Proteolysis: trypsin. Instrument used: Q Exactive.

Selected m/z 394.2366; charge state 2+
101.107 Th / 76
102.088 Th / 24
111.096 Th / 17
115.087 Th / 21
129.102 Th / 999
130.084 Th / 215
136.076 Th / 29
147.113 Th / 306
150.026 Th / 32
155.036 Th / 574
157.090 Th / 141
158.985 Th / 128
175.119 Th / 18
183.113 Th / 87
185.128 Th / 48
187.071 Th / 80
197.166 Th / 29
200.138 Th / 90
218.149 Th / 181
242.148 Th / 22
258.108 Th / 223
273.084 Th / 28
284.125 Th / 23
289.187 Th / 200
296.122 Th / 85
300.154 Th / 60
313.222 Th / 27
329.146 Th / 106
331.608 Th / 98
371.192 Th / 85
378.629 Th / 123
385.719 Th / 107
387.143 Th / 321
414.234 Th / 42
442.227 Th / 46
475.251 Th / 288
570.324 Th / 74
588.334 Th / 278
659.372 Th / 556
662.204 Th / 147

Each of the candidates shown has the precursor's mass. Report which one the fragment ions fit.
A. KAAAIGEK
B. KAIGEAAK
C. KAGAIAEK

The answer is B.

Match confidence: confident
Peaks accounted for:
| m/z | ion |
|---|---|
| 101.107 | a(1) |
| 129.102 | y(1)-H2O |
| 130.084 | y(1)-NH3 |
| 147.113 | y(1) |
| 183.113 | b(2)-NH3 |
| 185.128 | int. AI |
| 187.071 | int. GE |
| 200.138 | b(2) |
| 218.149 | y(2) |
| 242.148 | int. AIG |
| 258.108 | int. GEA |
| 289.187 | y(3) |
| 300.154 | int. IGE |
| 313.222 | b(3) |
| 329.146 | int. GEAA |
| 371.192 | int. AIGE |
| 385.719 | parent-NH3²⁺ |
| 475.251 | y(5) |
| 570.324 | b(6) |
| 588.334 | y(6) |
| 659.372 | y(7) |